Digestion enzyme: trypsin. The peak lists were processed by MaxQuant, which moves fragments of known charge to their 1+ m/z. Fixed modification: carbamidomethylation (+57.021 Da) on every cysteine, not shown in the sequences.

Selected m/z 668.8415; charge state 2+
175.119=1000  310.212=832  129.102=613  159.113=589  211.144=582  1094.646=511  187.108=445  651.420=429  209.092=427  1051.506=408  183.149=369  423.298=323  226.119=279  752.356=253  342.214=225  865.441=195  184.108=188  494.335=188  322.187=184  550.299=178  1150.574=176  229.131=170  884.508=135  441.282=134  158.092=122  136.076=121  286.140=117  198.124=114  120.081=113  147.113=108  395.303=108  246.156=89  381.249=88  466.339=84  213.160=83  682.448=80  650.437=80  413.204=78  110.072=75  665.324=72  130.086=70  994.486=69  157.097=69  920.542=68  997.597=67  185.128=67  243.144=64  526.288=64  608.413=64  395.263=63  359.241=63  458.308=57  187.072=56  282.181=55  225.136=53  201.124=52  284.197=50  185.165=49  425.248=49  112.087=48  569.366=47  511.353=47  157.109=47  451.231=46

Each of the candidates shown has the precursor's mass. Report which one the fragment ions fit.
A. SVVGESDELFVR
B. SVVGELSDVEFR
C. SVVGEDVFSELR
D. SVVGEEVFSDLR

Select B (SVVGELSDVEFR). Matched b and y ions per candidate: 6 for A, 11 for B, 6 for C and 6 for D.

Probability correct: 0.99
Ion assignments: 112.09 immonium R-NH3; 120.08 immonium F; 157.11 y1-H2O; 158.09 y1-NH3; 159.11 a2; 175.12 y1; 187.11 b2; 286.14 internal VGE; 322.19 y2; 451.23 y3; 550.30 y4; 665.32 y5; 752.36 y6; 865.44 y7; 994.49 y8; 1051.51 y9; 1150.57 y10